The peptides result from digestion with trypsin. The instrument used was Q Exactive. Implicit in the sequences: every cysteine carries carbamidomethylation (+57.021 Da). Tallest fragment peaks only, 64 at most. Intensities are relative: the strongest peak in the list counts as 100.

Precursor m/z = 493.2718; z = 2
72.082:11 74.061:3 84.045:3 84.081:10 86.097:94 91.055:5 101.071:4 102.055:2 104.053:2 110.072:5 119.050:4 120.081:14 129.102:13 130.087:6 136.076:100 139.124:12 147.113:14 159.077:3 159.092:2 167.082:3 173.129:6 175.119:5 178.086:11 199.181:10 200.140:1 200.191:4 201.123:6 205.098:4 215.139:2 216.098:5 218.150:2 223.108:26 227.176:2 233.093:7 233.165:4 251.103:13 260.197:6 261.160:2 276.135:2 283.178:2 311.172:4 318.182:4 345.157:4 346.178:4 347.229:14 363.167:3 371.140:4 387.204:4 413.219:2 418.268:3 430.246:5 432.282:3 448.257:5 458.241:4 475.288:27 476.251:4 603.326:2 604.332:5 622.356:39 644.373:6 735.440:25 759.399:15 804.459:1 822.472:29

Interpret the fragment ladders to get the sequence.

The neutral mass is 984.529 Da for the 2+ precursor at m/z 493.2718.

The y series is read from the C-terminus and starts from water plus a proton (19.018):
y1 147.113: +128.095 = K
y2 260.197: +113.084 = L/I
y3 347.229: +87.032 = S
y4 418.268: +71.039 = A
y5 475.288: +57.020 = G
y6 622.356: +147.068 = F
y7 735.440: +113.084 = L/I
y8 822.472: +87.032 = S
Delta mass, final y ion to intact peptide (MH+): 163.06 = Y

Matched to YSLFGASLK, 984.528 Da calc. Caveat: nothing in these steps tells L from I.

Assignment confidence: firm
Annotated peaks: imm. Y at 136.076; imm. L/I at 86.097; y6 at 622.356; y8 at 822.472; y5 at 475.288; a2 at 223.108; y7 at 735.440; imm. F at 120.081; y1 at 147.113; y3 at 347.229; b2 at 251.103; y1-H2O at 129.102; imm. K-NH3 at 84.081; b2-H2O at 233.093; y4-NH3^2 at 201.123; y2 at 260.197; y1-NH3 at 130.087; internal-GAS at 216.098; b3-H2O at 346.178; internal-LF-CO at 233.165; internal-FG at 205.098; internal-LFG at 318.182; y4 at 418.268; internal-FGAS at 363.167; internal-AS at 159.077; internal-FGA at 276.135; internal-LF at 261.160; y8-H2O at 804.459